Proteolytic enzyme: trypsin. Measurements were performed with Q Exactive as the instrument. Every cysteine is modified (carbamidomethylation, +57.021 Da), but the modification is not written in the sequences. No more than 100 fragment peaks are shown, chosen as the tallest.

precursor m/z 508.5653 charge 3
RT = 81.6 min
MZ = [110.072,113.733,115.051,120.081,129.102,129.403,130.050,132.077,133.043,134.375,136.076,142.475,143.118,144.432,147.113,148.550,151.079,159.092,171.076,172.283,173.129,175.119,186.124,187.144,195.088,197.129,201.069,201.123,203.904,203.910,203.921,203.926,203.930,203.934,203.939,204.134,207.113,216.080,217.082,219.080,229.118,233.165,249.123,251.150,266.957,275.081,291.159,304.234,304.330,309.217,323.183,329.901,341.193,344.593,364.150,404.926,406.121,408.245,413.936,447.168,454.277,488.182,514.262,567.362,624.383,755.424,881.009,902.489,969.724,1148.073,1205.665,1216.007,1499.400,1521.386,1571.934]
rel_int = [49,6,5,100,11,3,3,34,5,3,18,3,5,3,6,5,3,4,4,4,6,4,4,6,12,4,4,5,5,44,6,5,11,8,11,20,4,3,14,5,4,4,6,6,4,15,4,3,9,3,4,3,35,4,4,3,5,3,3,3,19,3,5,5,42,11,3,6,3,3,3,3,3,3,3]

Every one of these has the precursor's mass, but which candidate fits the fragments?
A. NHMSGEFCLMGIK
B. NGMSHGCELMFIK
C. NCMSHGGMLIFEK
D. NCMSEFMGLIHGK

NCMSEFMGLIHGK, listed as D. b and y ions with a match: 1 for A, 2 for B, 3 for C and 10 for D.

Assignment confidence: 0.99
Marked peaks:
120.081  imm F
110.072  imm H
624.383  y6
341.193  y3
204.134  y2
454.277  y4
275.081  b2
217.082  int. SE
195.088  int. HG
755.424  y7
129.102  y1-H2O
147.113  y1
251.150  int. IH
902.489  y8
567.362  y5
133.043  imm C(cam)
406.121  b3
219.080  int. MS
364.150  int. SEF
323.183  y3-H2O
186.124  y2-H2O
201.069  int. MS-H2O